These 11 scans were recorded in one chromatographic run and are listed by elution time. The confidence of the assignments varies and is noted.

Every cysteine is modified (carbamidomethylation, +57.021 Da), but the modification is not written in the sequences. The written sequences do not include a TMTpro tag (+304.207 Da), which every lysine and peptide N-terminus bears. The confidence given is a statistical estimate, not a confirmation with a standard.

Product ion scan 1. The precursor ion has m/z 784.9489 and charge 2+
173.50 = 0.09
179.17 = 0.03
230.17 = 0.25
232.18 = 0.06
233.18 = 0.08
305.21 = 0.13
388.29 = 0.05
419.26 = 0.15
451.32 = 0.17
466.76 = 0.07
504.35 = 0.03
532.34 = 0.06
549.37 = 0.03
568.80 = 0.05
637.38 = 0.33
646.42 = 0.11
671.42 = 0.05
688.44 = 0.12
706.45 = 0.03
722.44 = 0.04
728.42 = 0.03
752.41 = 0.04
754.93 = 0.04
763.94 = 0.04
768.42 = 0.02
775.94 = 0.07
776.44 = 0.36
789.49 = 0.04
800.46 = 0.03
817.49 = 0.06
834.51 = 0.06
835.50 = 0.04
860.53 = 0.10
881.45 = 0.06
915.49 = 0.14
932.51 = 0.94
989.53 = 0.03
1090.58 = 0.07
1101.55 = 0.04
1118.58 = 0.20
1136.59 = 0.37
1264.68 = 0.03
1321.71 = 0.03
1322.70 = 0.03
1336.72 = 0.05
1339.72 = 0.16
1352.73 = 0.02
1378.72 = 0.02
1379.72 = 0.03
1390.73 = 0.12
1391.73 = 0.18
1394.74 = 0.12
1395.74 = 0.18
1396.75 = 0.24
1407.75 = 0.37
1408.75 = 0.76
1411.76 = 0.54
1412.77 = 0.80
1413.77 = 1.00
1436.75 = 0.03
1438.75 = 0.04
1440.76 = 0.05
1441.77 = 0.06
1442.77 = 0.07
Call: NLREDGEK - 0.99
Precursor neutral mass: 1567.883 Da
Residues the ladder does not order: none
Identified fragments:
305.21 → whole tag
419.26 → b1
451.32 → y1
466.76 → b5(2+)
504.35 → a2
532.34 → b2
637.38 → y3
671.42 → b3-NH3
688.44 → b3
752.41 → y4
775.94 → precursor-H2O(2+)
776.44 → precursor-NH3(2+)
789.49 → a4
800.46 → b4-NH3
817.49 → b4
881.45 → y5
915.49 → b5-NH3
932.51 → b5
989.53 → b6
1090.58 → a7
1101.55 → b7-NH3
1118.58 → b7

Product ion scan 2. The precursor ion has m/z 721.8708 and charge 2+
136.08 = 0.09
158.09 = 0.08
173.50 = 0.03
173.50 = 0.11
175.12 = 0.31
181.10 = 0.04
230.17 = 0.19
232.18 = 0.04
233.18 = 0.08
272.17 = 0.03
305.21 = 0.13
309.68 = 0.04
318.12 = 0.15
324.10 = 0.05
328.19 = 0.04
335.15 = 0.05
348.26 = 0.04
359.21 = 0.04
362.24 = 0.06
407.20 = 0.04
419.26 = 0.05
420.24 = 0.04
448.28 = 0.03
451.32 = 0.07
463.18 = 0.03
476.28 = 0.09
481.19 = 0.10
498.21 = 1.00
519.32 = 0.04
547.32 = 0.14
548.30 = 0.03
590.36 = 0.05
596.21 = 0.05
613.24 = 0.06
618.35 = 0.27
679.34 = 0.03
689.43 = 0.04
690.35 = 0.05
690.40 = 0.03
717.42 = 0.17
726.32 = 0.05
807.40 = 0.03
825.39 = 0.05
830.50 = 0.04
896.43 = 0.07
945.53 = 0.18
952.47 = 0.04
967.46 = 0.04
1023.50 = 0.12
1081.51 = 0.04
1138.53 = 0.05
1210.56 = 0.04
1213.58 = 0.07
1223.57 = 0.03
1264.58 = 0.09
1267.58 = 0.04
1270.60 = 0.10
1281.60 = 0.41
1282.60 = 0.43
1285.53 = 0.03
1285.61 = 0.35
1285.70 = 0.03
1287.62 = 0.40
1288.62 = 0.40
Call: GNAAVLDYCR - 0.99
Precursor neutral mass: 1441.727 Da
Residues the ladder does not order: none
Identified fragments:
136.08 → Y immonium
158.09 → y1-NH3
175.12 → y1
305.21 → whole tag
318.12 → y2-NH3
324.10 → internal YC
328.19 → internal VLD
335.15 → y2
362.24 → b1
448.28 → a2
476.28 → b2
481.19 → y3-NH3
498.21 → y3
519.32 → a3
547.32 → b3
590.36 → a4
596.21 → y4-NH3
613.24 → y4
618.35 → b4
689.43 → a5
717.42 → b5
726.32 → y5
825.39 → y6
830.50 → b6
896.43 → y7
945.53 → b7
967.46 → y8
1081.51 → y9

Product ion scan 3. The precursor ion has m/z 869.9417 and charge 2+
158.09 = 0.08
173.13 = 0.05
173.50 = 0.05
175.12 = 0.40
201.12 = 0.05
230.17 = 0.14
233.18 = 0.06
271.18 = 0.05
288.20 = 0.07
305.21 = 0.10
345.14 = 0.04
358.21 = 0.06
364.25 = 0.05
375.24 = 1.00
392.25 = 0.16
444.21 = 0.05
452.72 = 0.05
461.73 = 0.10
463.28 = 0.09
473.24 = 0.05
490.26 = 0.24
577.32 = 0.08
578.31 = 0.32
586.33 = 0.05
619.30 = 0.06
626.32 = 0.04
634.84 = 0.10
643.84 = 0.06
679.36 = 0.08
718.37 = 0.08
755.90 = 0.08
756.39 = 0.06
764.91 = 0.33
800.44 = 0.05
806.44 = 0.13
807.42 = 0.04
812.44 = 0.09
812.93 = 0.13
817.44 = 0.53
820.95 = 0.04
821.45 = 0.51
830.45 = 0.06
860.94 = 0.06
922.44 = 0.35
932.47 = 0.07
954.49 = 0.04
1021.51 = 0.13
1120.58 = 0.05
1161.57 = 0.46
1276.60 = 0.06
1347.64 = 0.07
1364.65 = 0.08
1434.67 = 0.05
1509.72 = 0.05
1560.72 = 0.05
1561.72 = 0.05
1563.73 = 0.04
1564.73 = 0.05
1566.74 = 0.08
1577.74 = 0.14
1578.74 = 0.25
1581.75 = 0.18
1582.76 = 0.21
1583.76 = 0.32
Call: SADTQDVVEDSLR - 0.99
Precursor neutral mass: 1737.869 Da
Residues the ladder does not order: none
Identified fragments:
158.09 → y1-NH3
173.13 → internal SL-CO
175.12 → y1
201.12 → internal SL
271.18 → y2-NH3
288.20 → y2
305.21 → whole tag
345.14 → internal DTQ
358.21 → y3-NH3
364.25 → a1
375.24 → y3
392.25 → b1
444.21 → internal TQDV
463.28 → b2
473.24 → y4-NH3
490.26 → y4
578.31 → b3
619.30 → y5
679.36 → b4
718.37 → y6
807.42 → b5
817.44 → y7
860.94 → precursor-H2O(2+)
922.44 → b6
932.47 → y8
1021.51 → b7
1120.58 → b8
1161.57 → y10
1276.60 → y11
1347.64 → y12
1364.65 → b10

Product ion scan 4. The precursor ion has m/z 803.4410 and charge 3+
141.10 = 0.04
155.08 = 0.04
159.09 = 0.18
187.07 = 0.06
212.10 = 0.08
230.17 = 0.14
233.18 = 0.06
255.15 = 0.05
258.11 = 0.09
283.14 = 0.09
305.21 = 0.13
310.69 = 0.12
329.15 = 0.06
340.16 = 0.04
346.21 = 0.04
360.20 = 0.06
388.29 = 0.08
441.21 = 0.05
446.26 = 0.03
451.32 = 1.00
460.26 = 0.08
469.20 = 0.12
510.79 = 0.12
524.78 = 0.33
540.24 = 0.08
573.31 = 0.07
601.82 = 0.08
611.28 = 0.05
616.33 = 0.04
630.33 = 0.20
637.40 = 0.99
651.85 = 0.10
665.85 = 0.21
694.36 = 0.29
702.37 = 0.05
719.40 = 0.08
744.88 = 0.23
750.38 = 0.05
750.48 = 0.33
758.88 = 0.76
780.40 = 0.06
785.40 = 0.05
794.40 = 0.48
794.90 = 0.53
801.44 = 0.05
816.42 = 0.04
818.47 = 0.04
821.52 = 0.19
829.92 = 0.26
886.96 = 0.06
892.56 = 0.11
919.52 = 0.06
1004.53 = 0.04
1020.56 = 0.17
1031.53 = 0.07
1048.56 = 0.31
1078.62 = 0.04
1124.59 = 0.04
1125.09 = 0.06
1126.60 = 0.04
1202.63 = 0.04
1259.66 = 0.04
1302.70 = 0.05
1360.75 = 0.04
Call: REEVTEPGGAGEAALWK - 0.99
Precursor neutral mass: 2407.301 Da
Residues the ladder does not order: R1-E3
Identified fragments:
155.08 → internal PG
159.09 → W immonium
187.07 → internal GE
212.10 → internal PGG
258.11 → internal AGE
283.14 → internal PGGA
305.21 → whole tag
310.69 → y2-NH3(2+)
329.15 → internal AGEA
340.16 → internal PGGAG
360.20 → b3(2+)
451.32 → y1
460.26 → b5(2+)
469.20 → internal PGGAGE
524.78 → b6(2+)
573.31 → b7(2+)
601.82 → b8(2+)
630.33 → b9(2+)
637.40 → y2
665.85 → b10(2+)
694.36 → b11(2+)
702.37 → b3-NH3
719.40 → b3
750.48 → y3
758.88 → b12(2+)
785.40 → b13-H2O(2+)
794.40 → b13(2+)
794.90 → b13(2+) M+1
801.44 → b4-NH3
818.47 → b4
821.52 → y4
829.92 → b14(2+)
892.56 → y5
919.52 → b5
1020.56 → a6
1031.53 → b6-NH3
1048.56 → b6
1078.62 → y7
1202.63 → b8
1259.66 → b9
1360.75 → y11

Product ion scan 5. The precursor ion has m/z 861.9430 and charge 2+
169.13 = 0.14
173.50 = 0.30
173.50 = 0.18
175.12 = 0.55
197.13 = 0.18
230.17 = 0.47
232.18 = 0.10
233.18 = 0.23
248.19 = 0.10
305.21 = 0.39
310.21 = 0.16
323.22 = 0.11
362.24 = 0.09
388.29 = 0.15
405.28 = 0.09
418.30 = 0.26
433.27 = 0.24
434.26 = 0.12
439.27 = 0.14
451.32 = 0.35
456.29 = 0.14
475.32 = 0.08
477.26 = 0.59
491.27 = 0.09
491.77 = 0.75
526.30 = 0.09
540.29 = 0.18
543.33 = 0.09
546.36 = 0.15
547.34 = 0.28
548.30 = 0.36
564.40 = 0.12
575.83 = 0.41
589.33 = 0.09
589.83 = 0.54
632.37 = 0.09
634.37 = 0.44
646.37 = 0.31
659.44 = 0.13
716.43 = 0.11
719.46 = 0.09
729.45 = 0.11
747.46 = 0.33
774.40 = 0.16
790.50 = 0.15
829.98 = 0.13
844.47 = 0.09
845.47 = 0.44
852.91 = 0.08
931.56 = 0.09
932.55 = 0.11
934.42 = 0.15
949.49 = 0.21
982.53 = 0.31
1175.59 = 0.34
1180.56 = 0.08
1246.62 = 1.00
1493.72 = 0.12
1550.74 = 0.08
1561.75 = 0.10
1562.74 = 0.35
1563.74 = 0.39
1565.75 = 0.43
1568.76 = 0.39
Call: GDAPECFVSPLAR - 0.99
Precursor neutral mass: 1721.871 Da
Residues the ladder does not order: P4-E5, F7-V8, P10-A12
Identified fragments:
175.12 → y1
305.21 → whole tag
362.24 → b1
439.27 → y4-NH3
456.29 → y4
477.26 → b2
526.30 → y5-NH3
543.33 → y5
548.30 → b3
774.40 → b5
934.42 → b6
949.49 → y8
1175.59 → y10
1180.56 → b8
1246.62 → y11

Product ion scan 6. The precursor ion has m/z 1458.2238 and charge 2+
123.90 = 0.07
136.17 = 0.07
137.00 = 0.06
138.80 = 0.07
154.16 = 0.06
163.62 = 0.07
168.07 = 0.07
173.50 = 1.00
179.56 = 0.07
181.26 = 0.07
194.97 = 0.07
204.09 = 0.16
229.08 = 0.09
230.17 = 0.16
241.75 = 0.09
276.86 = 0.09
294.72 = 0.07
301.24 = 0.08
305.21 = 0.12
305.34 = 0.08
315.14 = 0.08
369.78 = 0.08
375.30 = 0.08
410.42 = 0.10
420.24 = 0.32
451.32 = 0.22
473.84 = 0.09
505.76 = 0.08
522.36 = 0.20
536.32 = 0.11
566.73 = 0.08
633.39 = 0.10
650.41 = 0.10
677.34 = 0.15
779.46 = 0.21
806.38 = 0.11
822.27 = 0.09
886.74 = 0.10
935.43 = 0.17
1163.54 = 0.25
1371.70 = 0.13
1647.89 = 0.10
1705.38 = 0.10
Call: DQEEELDEQAGSIQM[Oxidation]LEQAK - 0.90
Precursor neutral mass: 2914.433 Da
Residues the ladder does not order: Q2-E3, L6-D7, E8-L16
Identified fragments:
305.21 → whole tag
420.24 → b1
451.32 → y1
522.36 → y2
633.39 → y3-NH3
650.41 → y3
677.34 → b3
779.46 → y4
806.38 → b4
935.43 → b5
1163.54 → b7

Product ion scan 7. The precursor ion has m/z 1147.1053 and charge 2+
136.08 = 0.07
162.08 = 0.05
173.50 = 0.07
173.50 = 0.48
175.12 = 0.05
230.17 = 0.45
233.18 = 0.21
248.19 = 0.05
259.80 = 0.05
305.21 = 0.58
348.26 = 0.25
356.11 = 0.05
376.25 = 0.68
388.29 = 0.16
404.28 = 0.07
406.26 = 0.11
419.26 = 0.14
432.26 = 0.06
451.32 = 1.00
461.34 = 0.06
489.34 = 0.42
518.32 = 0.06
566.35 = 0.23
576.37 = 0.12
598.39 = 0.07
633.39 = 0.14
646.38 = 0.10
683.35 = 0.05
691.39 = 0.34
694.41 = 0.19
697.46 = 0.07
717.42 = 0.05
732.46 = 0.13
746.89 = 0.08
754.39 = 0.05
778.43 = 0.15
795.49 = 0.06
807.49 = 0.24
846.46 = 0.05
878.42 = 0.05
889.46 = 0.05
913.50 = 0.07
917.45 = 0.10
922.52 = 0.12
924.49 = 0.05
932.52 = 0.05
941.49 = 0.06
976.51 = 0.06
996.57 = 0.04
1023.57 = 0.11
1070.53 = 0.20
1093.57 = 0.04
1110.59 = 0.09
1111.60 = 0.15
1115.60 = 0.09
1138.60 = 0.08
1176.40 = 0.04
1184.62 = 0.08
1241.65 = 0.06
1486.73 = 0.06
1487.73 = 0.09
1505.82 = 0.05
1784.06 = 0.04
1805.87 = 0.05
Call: ALSDSYELSTDLQDK - 0.99
Precursor neutral mass: 2292.196 Da
Residues the ladder does not order: none
Identified fragments:
136.08 → Y immonium
305.21 → whole tag
348.26 → a1
376.25 → b1
451.32 → y1
461.34 → a2
489.34 → b2
566.35 → y2
576.37 → b3
691.39 → b4
694.41 → y3
778.43 → b5
807.49 → y4
913.50 → a6
922.52 → y5
941.49 → b6
1023.57 → y6
1070.53 → b7
1093.57 → y7-NH3
1110.59 → y7
1138.60 → precursor-NH3(2+)
1486.73 → b11
1487.73 → b11 M+1

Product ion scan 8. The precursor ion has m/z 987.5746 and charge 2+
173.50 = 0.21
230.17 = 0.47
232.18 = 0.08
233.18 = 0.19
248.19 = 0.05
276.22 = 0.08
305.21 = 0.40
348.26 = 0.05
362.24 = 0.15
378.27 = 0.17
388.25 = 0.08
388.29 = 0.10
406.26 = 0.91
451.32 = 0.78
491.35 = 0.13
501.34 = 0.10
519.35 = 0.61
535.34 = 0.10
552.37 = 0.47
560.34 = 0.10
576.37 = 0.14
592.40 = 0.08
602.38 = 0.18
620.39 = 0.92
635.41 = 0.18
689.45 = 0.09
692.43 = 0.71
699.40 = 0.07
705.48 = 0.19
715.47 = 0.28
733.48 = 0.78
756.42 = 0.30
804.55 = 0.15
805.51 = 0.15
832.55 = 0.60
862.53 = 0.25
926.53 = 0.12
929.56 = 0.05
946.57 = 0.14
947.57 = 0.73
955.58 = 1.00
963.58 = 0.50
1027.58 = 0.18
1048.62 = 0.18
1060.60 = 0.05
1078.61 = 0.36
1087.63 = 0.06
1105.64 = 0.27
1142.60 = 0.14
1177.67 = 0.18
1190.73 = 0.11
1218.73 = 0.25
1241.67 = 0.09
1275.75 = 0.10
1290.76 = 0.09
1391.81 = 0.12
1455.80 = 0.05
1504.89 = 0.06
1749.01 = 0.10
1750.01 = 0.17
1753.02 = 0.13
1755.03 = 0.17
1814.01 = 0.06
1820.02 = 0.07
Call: TLTIVDTGIGM[Oxidation]TK - 0.50; else TLTLVDTGIGM[Oxidation]TK - 0.50
Precursor neutral mass: 1973.135 Da
Identified fragments for the leading candidate:
305.21 → whole tag
378.27 → a1
406.26 → b1
451.32 → y1
491.35 → a2
501.34 → b2-H2O
519.35 → b2
535.34 → y2-NH3
552.37 → y2
592.40 → a3
602.38 → b3-H2O
620.39 → b3
635.41 → y3-CH4SO
692.43 → y4-CH4SO
699.40 → y3
705.48 → a4
715.47 → b4-H2O
733.48 → b4
756.42 → y4
804.55 → a5
805.51 → y5-CH4SO
832.55 → b5
862.53 → y6-CH4SO
926.53 → y6
929.56 → b6-H2O
947.57 → b6
955.58 → precursor-CH4SO(2+)
963.58 → y7-CH4SO
1027.58 → y7
1048.62 → b7
1078.61 → y8-CH4SO
1087.63 → b8-H2O
1105.64 → b8
1142.60 → y8
1177.67 → y9-CH4SO
1190.73 → a9
1218.73 → b9
1241.67 → y9
1275.75 → b10
1290.76 → y10-CH4SO
1391.81 → y11-CH4SO
1455.80 → y11
1504.89 → y12-CH4SO

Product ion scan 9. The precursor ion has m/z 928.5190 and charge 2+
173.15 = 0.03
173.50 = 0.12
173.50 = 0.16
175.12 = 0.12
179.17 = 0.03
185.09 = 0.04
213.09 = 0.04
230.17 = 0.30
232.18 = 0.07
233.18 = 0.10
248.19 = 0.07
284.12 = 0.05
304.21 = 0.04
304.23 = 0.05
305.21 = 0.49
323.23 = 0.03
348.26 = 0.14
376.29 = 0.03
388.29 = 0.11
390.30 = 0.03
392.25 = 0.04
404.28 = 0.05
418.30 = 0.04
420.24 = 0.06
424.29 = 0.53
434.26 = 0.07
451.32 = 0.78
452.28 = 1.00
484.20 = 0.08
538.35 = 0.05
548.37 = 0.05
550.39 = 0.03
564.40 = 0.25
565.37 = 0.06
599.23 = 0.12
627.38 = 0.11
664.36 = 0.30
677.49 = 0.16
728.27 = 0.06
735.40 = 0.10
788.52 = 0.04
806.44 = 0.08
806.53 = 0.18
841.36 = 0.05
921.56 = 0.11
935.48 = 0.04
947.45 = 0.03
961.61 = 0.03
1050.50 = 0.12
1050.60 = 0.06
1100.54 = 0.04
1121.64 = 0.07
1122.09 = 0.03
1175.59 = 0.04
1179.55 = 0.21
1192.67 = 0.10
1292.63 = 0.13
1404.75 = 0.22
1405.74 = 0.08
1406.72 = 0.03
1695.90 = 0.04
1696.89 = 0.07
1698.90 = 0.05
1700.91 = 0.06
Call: FPDAAEDELLK - 0.99
Precursor neutral mass: 1855.023 Da
Residues the ladder does not order: P2-D3
Identified fragments:
185.09 → internal PD-CO
213.09 → internal PD
284.12 → internal PDA
305.21 → whole tag
424.29 → a1
451.32 → y1
452.28 → b1
484.20 → internal PDAAE
564.40 → y2
599.23 → internal PDAAED
664.36 → b3
677.49 → y3
735.40 → b4
788.52 → y4-H2O
806.44 → b5
806.53 → y4
921.56 → y5
935.48 → b6
1050.50 → b7
1050.60 → y6
1121.64 → y7
1179.55 → b8
1192.67 → y8
1292.63 → b9
1404.75 → y10

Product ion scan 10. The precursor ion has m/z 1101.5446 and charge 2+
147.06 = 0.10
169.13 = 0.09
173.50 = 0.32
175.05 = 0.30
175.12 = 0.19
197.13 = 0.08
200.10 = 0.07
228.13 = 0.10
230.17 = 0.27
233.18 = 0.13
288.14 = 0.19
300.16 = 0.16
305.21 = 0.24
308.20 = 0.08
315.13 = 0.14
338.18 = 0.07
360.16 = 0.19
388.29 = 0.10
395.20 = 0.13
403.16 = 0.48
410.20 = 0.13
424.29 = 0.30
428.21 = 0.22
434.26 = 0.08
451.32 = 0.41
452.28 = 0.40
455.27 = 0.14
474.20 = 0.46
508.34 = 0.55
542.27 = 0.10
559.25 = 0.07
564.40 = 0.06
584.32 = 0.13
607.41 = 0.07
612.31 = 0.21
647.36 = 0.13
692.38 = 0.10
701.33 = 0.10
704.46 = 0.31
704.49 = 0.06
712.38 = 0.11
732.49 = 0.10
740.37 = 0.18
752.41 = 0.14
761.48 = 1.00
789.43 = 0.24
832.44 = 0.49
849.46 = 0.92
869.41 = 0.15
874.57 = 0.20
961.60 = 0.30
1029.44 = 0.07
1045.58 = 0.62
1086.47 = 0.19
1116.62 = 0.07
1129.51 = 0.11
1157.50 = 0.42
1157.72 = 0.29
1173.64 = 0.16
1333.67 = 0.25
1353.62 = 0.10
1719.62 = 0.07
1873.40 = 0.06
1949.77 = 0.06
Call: FCQECGAPVPPIFGYR - 0.99
Precursor neutral mass: 2201.075 Da
Residues the ladder does not order: P8-V9, P11-I12
Identified fragments:
175.12 → y1
305.21 → whole tag
308.20 → internal PPI
338.18 → y2
395.20 → y3
424.29 → a1
452.28 → b1
455.27 → internal PPIF
542.27 → y4
584.32 → a2
612.31 → b2
712.38 → a3
740.37 → b3
752.41 → y6
832.44 → y7-NH3
849.46 → y7
869.41 → b4
1029.44 → b5
1045.58 → y9
1086.47 → b6
1116.62 → y10
1129.51 → a7
1157.50 → b7
1173.64 → y11
1333.67 → y12
1353.62 → b9

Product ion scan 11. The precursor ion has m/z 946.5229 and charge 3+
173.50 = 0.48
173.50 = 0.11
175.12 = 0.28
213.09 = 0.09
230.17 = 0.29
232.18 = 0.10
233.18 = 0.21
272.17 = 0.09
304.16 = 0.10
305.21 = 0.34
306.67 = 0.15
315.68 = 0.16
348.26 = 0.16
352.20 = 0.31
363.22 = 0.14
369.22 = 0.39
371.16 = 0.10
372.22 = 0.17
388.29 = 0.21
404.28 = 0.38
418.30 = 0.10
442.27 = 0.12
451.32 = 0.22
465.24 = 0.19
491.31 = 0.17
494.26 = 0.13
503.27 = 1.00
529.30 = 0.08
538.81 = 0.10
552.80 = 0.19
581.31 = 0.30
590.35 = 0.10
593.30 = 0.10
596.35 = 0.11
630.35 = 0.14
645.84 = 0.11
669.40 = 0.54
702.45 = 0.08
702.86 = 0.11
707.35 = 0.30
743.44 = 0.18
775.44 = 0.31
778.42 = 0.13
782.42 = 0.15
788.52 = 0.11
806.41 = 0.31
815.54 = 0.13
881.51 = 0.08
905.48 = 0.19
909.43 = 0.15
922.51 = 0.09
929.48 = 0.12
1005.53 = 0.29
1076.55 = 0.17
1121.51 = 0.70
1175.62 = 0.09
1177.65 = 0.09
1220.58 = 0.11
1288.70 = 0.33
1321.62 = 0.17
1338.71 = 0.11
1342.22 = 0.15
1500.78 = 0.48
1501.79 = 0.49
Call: CQNVVKPDIVFFGENLPPR - 0.99
Precursor neutral mass: 2836.547 Da
Residues the ladder does not order: P7-D8, G13-E14, N15-L16
Identified fragments:
175.12 → y1
272.17 → y2
305.21 → whole tag
352.20 → y3-NH3
369.22 → y3
465.24 → b1
593.30 → b2
596.35 → y5
669.40 → b6(2+)
707.35 → b3
775.44 → b8(2+)
778.42 → a4
782.42 → y7
806.41 → b4
881.51 → b10(2+)
905.48 → b5
929.48 → y8
1076.55 → y9
1175.62 → y10
1288.70 → y11
1500.78 → y13
1501.79 → y13 M+1

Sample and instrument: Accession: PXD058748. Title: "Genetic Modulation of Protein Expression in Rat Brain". This sample is of Rattus norvegicus origin. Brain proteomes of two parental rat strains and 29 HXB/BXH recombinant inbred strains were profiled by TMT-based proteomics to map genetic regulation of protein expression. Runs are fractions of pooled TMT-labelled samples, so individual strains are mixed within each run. The protease here was trypsin. How were the spectra acquired? On Orbitrap Fusion, using HCD.